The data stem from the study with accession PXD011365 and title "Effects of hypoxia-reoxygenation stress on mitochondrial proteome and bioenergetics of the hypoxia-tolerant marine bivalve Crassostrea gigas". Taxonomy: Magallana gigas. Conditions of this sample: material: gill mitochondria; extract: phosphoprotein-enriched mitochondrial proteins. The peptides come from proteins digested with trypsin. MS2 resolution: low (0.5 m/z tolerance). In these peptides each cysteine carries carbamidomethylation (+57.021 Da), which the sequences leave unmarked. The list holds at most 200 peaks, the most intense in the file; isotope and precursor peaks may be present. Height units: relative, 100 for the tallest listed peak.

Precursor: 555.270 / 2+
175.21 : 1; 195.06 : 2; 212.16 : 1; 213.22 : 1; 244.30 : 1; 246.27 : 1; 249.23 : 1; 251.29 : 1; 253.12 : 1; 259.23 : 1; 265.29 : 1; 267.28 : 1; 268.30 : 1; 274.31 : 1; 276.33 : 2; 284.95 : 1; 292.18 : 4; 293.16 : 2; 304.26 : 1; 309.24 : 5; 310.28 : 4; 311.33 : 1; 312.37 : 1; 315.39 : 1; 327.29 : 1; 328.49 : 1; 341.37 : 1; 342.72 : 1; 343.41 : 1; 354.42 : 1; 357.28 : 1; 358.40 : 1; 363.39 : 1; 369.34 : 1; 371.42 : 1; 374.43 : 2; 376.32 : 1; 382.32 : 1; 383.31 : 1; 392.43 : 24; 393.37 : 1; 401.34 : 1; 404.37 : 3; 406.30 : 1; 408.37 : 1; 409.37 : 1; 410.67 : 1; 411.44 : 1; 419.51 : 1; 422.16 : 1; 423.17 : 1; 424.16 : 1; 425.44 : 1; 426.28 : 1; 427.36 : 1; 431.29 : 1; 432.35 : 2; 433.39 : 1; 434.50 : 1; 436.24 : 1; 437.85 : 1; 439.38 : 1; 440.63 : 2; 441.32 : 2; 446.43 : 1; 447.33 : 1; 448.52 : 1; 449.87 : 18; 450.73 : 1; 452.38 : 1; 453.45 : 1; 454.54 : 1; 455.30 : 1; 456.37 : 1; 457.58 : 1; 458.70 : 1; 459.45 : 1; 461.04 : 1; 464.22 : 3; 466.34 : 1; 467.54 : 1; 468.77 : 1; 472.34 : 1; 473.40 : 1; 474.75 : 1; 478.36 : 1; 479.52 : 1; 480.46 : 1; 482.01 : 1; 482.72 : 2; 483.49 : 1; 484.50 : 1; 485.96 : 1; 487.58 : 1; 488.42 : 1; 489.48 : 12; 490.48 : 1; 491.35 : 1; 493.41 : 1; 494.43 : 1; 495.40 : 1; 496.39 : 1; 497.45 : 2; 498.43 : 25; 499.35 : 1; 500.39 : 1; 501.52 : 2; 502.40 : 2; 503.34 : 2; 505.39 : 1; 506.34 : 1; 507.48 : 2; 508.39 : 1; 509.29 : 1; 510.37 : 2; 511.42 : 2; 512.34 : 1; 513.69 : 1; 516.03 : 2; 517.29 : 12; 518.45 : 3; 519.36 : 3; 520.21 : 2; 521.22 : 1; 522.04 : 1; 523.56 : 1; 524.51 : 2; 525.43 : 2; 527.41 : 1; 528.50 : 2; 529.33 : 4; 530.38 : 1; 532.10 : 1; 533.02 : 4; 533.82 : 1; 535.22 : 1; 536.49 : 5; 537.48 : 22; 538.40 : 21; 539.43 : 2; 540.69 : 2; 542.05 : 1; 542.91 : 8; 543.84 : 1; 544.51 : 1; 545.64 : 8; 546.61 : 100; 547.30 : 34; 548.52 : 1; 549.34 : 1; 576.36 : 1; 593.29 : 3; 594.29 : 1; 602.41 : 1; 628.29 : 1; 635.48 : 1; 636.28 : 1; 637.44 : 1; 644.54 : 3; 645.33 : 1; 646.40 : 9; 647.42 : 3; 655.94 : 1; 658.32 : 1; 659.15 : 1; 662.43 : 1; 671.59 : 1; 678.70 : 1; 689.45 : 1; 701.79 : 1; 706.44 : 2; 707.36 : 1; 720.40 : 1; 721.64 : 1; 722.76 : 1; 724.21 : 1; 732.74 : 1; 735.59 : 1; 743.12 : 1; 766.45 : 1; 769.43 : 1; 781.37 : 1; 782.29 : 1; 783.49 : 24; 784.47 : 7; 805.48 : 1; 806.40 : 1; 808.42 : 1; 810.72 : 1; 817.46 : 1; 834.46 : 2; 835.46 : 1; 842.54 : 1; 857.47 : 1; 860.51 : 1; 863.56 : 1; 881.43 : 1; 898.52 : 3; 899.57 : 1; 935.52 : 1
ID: NPDHELQTR, very strong
Mods: none
Formula: C45H72N16O17
Calculated mass: 1108.5261 Da
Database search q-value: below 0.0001
Identified fragments: b2-NH3 195.06 | b3-H2O 309.24 | y6++ 392.43 | y3 404.37 | y7++ 449.87 | b4 464.22 | y8-H2O++ 489.48 | y8++ 498.43 | y4 517.29 | y4 13C 518.45 | parent-H2O++ 546.61 | b5 593.29 | b5 13C 594.29 | y5 646.40 | y5 13C 647.42 | y6 783.49 | y6 13C 784.47 | y7 898.52 | y7 13C 899.57